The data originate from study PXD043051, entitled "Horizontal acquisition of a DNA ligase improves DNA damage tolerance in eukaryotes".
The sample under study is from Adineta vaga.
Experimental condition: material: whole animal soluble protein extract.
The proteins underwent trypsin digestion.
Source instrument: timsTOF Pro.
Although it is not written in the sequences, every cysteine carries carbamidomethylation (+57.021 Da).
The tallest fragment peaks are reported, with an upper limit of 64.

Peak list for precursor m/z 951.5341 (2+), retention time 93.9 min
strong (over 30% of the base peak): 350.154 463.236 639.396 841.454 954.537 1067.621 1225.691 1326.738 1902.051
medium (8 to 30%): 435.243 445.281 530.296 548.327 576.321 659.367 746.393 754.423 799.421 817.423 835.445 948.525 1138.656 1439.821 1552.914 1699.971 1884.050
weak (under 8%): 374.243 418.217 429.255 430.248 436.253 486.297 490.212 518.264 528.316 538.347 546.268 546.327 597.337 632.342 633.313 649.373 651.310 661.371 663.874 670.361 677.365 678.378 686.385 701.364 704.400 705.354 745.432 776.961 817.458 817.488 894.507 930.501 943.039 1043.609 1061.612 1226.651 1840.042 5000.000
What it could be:
* MAFLLTSAILSDTLHLR (confidence 0.99)
Modifications: none
Monoisotopic mass: 1901.0445 Da
Mass error: +4.8 ppm
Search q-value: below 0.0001
Residues whose order the peaks leave open: M1-A2, L14-R17
Assigned peaks: 538.347 is y4; 639.396 is y5; 754.423 is y6; 841.454 is y7; 954.537 is y8; 1067.621 is y9; 1138.656 is y10; 1225.691 is y11; 1326.738 is y12; 663.874 is y12²⁺; 1439.821 is y13; 1552.914 is y14; 776.961 is y14²⁺; 1699.971 is y15; 350.154 is b3; 463.236 is b4; 576.321 is b5; 677.365 is b6; 835.445 is b8; 948.525 is b9; 1061.612 is b10; 659.367 is b6-H2O; 746.393 is b7-H2O; 817.423 is b8-H2O; 1043.609 is b10-H2O; 435.243 is a4; 548.327 is a5; 649.373 is a6; 1902.051 is parent; 374.243 is int. FLL; 445.281 is int. AFLL